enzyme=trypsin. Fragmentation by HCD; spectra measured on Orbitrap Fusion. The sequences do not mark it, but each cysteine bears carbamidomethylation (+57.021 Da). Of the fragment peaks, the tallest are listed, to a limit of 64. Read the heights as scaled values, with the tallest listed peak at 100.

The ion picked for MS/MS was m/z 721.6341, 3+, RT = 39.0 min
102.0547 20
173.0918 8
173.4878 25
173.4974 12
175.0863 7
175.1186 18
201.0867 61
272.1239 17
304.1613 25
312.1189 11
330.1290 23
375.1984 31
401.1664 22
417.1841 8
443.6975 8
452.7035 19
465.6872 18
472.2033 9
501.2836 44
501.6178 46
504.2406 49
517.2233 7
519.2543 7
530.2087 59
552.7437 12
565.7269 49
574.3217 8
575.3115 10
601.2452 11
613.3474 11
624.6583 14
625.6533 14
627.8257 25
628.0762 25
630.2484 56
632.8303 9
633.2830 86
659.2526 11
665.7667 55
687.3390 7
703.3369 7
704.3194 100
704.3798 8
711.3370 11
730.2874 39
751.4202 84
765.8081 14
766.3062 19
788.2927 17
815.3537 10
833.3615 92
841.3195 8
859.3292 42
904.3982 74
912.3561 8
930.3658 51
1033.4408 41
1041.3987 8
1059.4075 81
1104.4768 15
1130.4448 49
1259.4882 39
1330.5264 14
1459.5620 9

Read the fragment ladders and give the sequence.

The neutral mass of the precursor (m/z 721.6341, 3+) is 2161.880 Da.

With water plus a proton (19.018) as the starting point, the y ladder from the C-terminus reads:
y1 175.1186: +156.1008 = R
y2 304.1613: +129.0427 = E
y3 375.1984: +71.0371 = A
y4 504.2406: +129.0422 = E
y5 633.2830: +129.0424 = E
y6 704.3194: +71.0364 = A
y7 833.3615: +129.0421 = E
y8 904.3982: +71.0367 = A
y9 1033.4408: +129.0426 = E
y10 1104.4768: +71.0360 = A
From the last y ion to the whole peptide (MH+): 1058.41 = an unread stretch

b ions, from the N-terminus, starting at a proton (1.007):
b ion 530.2087: +529.2014 = an unread stretch
b ion 659.2526: +129.0439 = E
b ion 788.2927: +129.0401 = E
b ion 859.3292: +71.0365 = A
b ion 930.3658: +71.0366 = A
b ion 1059.4075: +129.0417 = E
b ion 1130.4448: +71.0373 = A
b ion 1259.4882: +129.0434 = E
b ion 1330.5264: +71.0382 = A
b ion 1459.5620: +129.0356 = E

What the steps support is (529.2014 Da)EEAAEAEAEAEEAER; they leave the rest open.

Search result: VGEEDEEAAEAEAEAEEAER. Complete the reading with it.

The gap of 529.2014 is VGEED, calculated 529.202.
Total: 2161.877 Da calculated, 2161.880 Da from the precursor.

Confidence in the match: almost certain
Peak labels:
imm(E) 102.0547
internal-EA-CO 173.0918
y1 175.1186
internal-EA 201.0867
internal-EAA 272.1239
y2 304.1613
internal-EEA-H2O 312.1189
internal-EEA 330.1290
y3 375.1984
internal-EEAA 401.1664
y7++ 417.1841
y8-H2O++ 443.6975
y8++ 452.7035
y4 504.2406
y9++ 517.2233
b5 530.2087
y10++ 552.7437
y5 633.2830
b6 659.2526
y6 704.3194
b7 788.2927
y7-H2O 815.3537
y7 833.3615
b8-H2O 841.3195
b8 859.3292
y8 904.3982
b9-H2O 912.3561
b9 930.3658
y9 1033.4408
b10-H2O 1041.3987
b10 1059.4075
y10 1104.4768
b11 1130.4448
b12 1259.4882
b13 1330.5264
b14 1459.5620